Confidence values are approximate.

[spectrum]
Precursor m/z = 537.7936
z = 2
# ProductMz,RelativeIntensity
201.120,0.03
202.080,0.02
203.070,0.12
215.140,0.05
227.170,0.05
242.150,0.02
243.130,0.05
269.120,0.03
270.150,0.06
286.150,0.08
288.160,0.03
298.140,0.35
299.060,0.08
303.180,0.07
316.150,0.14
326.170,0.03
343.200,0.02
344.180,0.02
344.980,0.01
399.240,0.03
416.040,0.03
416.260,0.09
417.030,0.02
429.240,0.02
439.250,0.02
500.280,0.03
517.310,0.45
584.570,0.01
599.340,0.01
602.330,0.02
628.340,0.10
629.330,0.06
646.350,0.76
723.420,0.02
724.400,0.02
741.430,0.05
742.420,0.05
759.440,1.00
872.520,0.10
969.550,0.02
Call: DSILETLQR
Confidence: confident, 99%
Mods: none
Calculated mass: 1073.5717 Da
Mass error: +0.9 ppm
Share of listed intensity explained: 88%
Bond coverage: 6 of 8
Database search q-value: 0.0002
Taxon: Rattus norvegicus
Order not shown by the fragments: D1-S2, Q8-R9
Marked peaks:
- b2, 203.070
- int TL, 215.140
- int LQ, 242.150
- y2-NH3, 286.150
- a3, 288.160
- b3-H2O, 298.140
- y2, 303.180
- b3, 316.150
- int LET-H2O, 326.170
- int TLQ, 343.200
- int LET, 344.180
- y3-NH3, 399.240
- y3, 416.260
- b4, 429.240
- y4-NH3, 500.280
- y4, 517.310
- y5-H2O, 628.340
- y5-NH3, 629.330
- y5, 646.350
- y6-H2O, 741.430
- y6-NH3, 742.420
- y6, 759.440
- y7, 872.520

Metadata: Sampled organism(s): Rattus norvegicus. Proteins were subjected to digestion with trypsin. Mass spectrometer: Q Exactive HF-X.